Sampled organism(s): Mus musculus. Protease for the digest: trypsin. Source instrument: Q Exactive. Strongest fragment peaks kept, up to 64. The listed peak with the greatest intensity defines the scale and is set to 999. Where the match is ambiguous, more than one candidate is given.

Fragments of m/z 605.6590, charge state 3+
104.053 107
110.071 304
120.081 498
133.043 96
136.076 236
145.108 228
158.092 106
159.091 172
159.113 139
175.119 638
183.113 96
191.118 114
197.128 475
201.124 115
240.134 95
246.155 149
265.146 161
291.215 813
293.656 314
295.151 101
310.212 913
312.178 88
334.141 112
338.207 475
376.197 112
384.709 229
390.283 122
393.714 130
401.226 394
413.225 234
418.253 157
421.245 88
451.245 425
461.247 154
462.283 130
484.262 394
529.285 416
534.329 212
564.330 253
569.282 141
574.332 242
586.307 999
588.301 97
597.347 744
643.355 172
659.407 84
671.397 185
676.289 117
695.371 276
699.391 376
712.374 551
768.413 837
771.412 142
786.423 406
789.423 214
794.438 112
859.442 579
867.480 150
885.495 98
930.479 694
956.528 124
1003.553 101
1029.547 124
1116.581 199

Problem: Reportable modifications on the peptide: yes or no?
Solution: The answer is yes: an iTRAQ 4-plex tag on the N-terminus.

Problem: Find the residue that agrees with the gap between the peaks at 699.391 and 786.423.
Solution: The spacing of 87.032 matches serine (S), whose residue mass is 87.032.

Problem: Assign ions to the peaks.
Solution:
- imm. H, 110.071
- imm. F, 120.081
- tag ion, 145.108
- y1-17, 158.092
- y1, 175.119
- internal LS-18, 183.113
- internal LS, 201.124
- y2-17, 295.151
- y2, 312.178
- internal AFD, 334.141
- b3, 401.226
- y3, 413.225
- y4, 484.262
- b4, 529.285
- b5-17, 569.282
- b5, 586.307
- y5, 597.347
- a6, 671.397
- b6, 699.391
- y6, 712.374
- b7-18, 768.413
- b7, 786.423
- y7, 859.442
- b8-18, 867.480
- b8, 885.495
- y8, 930.479
- b9, 956.528
- y9, 1029.547
- y10, 1116.581

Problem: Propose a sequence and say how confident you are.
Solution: [+144.1021]-AGQQGLSVAFDLATHR, probability 99%